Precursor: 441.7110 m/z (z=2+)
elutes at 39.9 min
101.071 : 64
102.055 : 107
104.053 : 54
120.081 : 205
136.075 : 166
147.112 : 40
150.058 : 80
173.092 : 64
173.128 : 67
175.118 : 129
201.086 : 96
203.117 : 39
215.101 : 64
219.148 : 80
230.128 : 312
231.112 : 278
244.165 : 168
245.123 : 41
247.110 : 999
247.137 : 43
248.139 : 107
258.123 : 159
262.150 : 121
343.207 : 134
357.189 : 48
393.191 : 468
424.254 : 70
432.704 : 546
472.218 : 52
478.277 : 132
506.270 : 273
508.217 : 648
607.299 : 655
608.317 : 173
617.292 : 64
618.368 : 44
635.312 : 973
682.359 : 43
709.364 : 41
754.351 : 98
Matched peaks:
175.118 → y1 +R
262.150 → y2 +S
393.191 → y3 +M
508.217 → y4 +D
754.351 → y6 +FV
245.123 → y2-NH3
258.123 → b2-H2O
357.189 → b3-H2O
472.218 → b4-H2O
101.071 → a1
248.139 → a2
432.704 → precursor-H2O 2+
215.101 → internal VD
104.053 → imm M
120.081 → imm F
Likeliest peptide: QFVDMSR
Certainty: 0.99
Lower-ranked matches: none
Modified residues: none | Calculated monoisotopic mass: 881.4065 Da | Precursor mass error: +1.0 ppm | Intensity explained: 35% | Backbone bonds with an ion: 5 of 6 | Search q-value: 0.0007 | Neutral mass: 881.407 Da

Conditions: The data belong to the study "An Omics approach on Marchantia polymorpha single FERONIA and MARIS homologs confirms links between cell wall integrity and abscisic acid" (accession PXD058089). The sample was obtained from Marchantia polymorpha. Experimental condition: run type: fraction series; material: thallus with rhizoids; pooled conditions: Tak-1, Tak-2, Mpfer-1, Mpmri-1; extract: strong cation exchange fractionation; fraction: SCX fraction 7. Enzyme used for proteolysis: trypsin. Run on Q Exactive Plus, fragmented with HCD.